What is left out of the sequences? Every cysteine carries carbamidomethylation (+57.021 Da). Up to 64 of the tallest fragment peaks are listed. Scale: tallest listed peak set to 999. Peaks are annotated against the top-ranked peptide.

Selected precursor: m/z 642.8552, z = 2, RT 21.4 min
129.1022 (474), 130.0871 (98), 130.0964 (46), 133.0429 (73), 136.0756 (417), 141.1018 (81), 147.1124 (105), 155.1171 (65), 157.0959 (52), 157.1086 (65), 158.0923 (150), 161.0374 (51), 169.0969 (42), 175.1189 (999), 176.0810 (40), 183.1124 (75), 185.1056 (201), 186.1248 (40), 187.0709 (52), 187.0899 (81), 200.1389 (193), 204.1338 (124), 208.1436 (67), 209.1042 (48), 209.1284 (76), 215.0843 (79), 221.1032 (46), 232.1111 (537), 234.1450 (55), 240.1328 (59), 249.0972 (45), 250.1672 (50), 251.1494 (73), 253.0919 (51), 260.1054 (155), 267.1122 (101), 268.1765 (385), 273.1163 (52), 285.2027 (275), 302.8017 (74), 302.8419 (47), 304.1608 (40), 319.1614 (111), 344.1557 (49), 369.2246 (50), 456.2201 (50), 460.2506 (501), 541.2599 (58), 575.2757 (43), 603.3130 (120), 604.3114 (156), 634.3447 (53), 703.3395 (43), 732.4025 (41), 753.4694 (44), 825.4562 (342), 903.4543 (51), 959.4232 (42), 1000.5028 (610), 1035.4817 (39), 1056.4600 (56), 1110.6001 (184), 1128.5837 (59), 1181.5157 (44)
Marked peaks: {"y1-H2O": 157.1086, "y1-NH3": 158.0923, "y1": 175.1189, "int. AD": 187.0709, "b2-NH3": 268.1765, "y2-NH3": 273.1163, "b2": 285.2027, "y3-NH3": 344.1557, "y4": 460.2506, "int. PSLQD": 541.2599, "y5": 575.2757, "precursor-NH3^2": 634.3447, "y6": 703.3395, "b7": 825.4562, "y8": 903.4543, "y9": 1000.5028, "b10": 1110.6001}
Suggested sequence: KRPSLQDVADR (confidence 99%)
Mods: none
Molecular formula: C53H93N19O18
Monoisotopic mass: 1283.6946 Da
Error: +1.0 ppm
Explained intensity: 46%
Organism: Proteus mirabilis
Residues whose order the peaks leave open: K1-R2, S4-L5, V8-D10

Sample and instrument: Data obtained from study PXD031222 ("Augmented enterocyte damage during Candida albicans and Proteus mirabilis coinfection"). The study's record names Candida albicans and Proteus mirabilis HI4320. Conditions of this sample: strain: HI4320; medium: KBM cell culture medium; treatment: none (unconditioned medium); time: 5 h. Digestion was done with trypsin. Instrument of acquisition: Q Exactive HF.